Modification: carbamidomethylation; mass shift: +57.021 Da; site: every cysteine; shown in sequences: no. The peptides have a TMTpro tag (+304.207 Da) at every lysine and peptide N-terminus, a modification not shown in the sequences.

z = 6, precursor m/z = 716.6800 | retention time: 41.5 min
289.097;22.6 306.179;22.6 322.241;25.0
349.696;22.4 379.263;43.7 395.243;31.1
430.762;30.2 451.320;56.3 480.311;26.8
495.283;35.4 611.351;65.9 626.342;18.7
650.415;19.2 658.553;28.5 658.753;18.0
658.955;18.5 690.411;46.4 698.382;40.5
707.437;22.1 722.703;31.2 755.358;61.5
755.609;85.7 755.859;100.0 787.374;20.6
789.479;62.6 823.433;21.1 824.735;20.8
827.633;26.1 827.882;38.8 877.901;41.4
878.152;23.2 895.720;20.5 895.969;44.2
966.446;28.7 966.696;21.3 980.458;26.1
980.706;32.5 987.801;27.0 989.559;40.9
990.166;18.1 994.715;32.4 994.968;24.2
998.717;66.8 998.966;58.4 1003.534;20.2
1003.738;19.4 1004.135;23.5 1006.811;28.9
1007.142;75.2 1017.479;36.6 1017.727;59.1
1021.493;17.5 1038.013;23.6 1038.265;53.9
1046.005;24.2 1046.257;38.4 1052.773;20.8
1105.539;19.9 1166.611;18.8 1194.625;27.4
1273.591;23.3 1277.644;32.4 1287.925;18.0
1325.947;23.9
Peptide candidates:
#1 GTLGGVAECQPGTGQCFCKPHVCGQACASCK	strong, 90%
Formula: C159[13C]21H291N47[15N]6O55S6; Calculated mass: 4294.0454 Da; Precursor mass error: -2.1 ppm; Share of listed intensity explained: 30%; Bonds covered: 11 of 30; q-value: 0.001; Source protein: Laminin subunit alpha-5 (LAMA5, O15230); Position in protein: 782-812; Protein's organism: Homo sapiens; Precursor neutral mass: 4294.036 Da
Marked peaks: y21^3 M+1 at 1007.142 | y2 at 611.351 | b6 at 789.479 | y1 at 451.320 | b5 at 690.411 | c1 at 379.263 | b8 at 989.559 | y3 at 698.382 | b10 at 1277.644 | y21^3 at 1006.811 | c2 at 480.311 | y2^2 at 306.179 | y3^2 at 349.696 | c5 at 707.437 | c4 at 650.415 | c9 at 1166.611 | c30^3 at 1287.925

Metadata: In terms of species, the sample is from Homo sapiens. The sample: material: aortic valve leaflet; extract: guanidine HCl extract, glycopeptide enriched (HILIC-Z); multiplexed groups: control valve, noncalcified and calcified regions of diseased valve, pooled reference. The digest was prepared with trypsin. Instrument: Orbitrap Ascend (fragmentation by EThcD).